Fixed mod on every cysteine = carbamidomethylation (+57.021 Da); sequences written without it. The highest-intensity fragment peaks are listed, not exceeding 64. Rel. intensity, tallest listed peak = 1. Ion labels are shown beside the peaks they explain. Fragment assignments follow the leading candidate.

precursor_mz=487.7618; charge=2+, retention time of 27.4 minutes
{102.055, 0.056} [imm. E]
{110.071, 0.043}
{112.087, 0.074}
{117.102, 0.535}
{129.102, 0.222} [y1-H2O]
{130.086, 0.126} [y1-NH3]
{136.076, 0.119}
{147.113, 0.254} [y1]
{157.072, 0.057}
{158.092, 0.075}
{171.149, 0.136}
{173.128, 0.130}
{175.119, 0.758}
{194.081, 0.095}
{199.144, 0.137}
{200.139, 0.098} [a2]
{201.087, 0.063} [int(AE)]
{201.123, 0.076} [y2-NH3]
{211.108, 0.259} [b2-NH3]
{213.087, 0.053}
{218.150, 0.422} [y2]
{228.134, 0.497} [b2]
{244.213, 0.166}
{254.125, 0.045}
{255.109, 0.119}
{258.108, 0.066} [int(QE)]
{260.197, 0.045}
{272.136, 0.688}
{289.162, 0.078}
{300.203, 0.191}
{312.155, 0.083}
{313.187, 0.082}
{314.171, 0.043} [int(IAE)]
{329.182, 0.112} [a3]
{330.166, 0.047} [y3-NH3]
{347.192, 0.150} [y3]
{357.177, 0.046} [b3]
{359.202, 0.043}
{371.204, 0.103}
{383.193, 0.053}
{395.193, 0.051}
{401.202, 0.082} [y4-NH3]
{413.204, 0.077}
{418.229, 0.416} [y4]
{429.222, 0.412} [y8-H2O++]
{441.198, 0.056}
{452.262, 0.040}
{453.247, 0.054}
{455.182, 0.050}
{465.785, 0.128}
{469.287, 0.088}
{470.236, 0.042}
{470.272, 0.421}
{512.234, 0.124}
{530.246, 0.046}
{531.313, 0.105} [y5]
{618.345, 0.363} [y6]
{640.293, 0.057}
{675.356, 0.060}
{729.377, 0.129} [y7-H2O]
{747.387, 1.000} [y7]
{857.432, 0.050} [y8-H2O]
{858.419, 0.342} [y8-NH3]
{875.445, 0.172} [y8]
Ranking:
* VQESIAEAK (99%)
PTMs: none; Matched intensity: 52%; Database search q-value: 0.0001; Protein's organism: Entamoeba histolytica; Measured neutral mass: 973.509 Da; Order not fixed by the main ion series: none

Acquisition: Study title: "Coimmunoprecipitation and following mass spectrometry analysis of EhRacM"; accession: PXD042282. Sample origin: Entamoeba histolytica HM-1:IMSS. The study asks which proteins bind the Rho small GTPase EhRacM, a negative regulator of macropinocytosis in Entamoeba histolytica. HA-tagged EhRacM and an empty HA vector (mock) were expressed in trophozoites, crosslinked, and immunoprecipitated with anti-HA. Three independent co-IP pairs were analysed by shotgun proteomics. Conditions of this sample: strain: HM-1:IMSS; material: trophozoites; genotype: empty vector (pEhEx-HA mock); treatment: DSP crosslinking; medium: BIS medium; extract: anti-HA co-immunoprecipitation eluate. Protease: trypsin. Spectrometer: Orbitrap Fusion Lumos.